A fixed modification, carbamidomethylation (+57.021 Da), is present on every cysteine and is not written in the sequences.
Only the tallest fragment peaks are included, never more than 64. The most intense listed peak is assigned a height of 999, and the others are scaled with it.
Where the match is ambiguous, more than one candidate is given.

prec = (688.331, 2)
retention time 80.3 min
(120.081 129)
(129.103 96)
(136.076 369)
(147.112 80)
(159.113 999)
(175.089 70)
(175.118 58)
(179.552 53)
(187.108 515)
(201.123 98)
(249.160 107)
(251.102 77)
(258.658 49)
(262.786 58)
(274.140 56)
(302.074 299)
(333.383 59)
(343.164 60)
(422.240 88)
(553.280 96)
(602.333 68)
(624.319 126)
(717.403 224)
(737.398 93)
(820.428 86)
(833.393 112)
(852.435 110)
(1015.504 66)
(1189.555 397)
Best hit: SVSSYDLAMFQK - 99%
Modifications: none; Elemental formula: C61H94N14O20S; Theoretical neutral mass: 1374.6490 Da; Cleavages seen: 9 of 11; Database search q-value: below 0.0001; Order taken from the database: S1-V2, F10-Q11
Ions assigned: Imm-F = 120.081 | y(1)-H2O = 129.103 | Imm-Y = 136.076 | y(1) = 147.112 | a(2) = 159.113 | b(2) = 187.108 | SY internal = 251.102 | b(3) = 274.140 | b(4)-H2O = 343.164 | y(3) = 422.240 | y(4) = 553.280 | y(5) = 624.319 | y(6) = 737.398 | y(7) = 852.435 | y(8) = 1015.504 | y(10) = 1189.555

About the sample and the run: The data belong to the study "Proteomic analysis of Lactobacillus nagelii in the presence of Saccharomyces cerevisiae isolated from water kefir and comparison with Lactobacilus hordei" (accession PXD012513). Label-free proteomics of water kefir lactic acid bacteria (Lactobacillus nagelii and Lactobacillus hordei) grown alone or in co-culture with Saccharomyces cerevisiae, to predict metabolic exchange between bacteria and yeast. Cultures were grown in water kefir medium for 10 h in triplicate; this dataset holds a single-culture L. hordei run. Conditions of this sample: organism: Liquorilactobacillus hordei; strain: TMW 1.1822; material: whole culture cells; treatment: none (single culture); time: 10 hour; medium: water kefir medium. Protein cleavage by trypsin. Acquisition details: instrument Q Exactive HF, fragmentation HCD.